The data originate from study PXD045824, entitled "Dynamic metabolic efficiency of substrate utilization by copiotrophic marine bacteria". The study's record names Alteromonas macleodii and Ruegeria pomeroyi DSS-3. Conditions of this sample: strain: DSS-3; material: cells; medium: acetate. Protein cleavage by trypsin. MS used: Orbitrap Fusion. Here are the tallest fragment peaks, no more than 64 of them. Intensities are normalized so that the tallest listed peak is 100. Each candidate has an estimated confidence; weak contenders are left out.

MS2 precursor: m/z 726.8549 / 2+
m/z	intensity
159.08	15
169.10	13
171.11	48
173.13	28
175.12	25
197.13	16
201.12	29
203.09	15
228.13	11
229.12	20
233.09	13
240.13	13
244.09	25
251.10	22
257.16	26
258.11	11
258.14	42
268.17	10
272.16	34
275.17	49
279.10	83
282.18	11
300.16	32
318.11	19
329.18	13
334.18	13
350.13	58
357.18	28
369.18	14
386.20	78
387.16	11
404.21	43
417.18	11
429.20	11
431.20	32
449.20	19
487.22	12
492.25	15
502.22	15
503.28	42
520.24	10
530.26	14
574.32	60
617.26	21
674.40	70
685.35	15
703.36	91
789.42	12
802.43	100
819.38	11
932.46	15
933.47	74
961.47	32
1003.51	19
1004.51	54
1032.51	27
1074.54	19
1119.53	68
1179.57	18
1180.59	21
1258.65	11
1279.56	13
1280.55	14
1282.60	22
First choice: GLYDAMVEAVEQK (prob. 0.99)
Modified residues: none
Error: -1.0 ppm
Cleavages seen: 10 of 12
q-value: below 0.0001
Matched peaks:
159.08	15	n/a
169.10	13	n/a
171.11	48	b2
173.13	28	n/a
175.12	25	n/a
197.13	16	n/a
201.12	29	VE-CO internal
203.09	15	AM internal
228.13	11	n/a
229.12	20	VE internal
233.09	13	n/a
240.13	13	n/a
244.09	25	n/a
251.10	22	YD-CO internal
257.16	26	y2-H2O
258.11	11	n/a
258.14	42	y2-NH3
268.17	10	n/a
272.16	34	n/a
275.17	49	y2
279.10	83	YD internal
282.18	11	n/a
300.16	32	VEA internal
318.11	19	DAM internal
329.18	13	n/a
334.18	13	b3
350.13	58	YDA internal
357.18	28	VEQ internal
369.18	14	n/a
386.20	78	y3-H2O
387.16	11	n/a
404.21	43	y3
417.18	11	DAMV internal
429.20	11	EAVE internal
431.20	32	b4-H2O
449.20	19	b4
487.22	12	n/a
492.25	15	a5
502.22	15	b5-H2O
503.28	42	y4
520.24	10	b5
530.26	14	n/a
574.32	60	y5
617.26	21	n/a
674.40	70	n/a
685.35	15	y6-H2O
703.36	91	y6
789.42	12	n/a
802.43	100	y7
819.38	11	n/a
932.46	15	n/a
933.47	74	y8
961.47	32	n/a
1003.51	19	n/a
1004.51	54	y9
1032.51	27	n/a
1074.54	19	n/a
1119.53	68	y10
1179.57	18	n/a
1180.59	21	n/a
1258.65	11	n/a
1279.56	13	n/a
1280.55	14	n/a
1282.60	22	y11
Apparently also in the isolation window: TGIFAGDDPFAIAR, 2+, precursor 725.87. Ions: b2 159.08, y1 175.12, b3 272.16, y6 674.40, y7 789.42, y9 961.47, y10 1032.51, y11 1179.57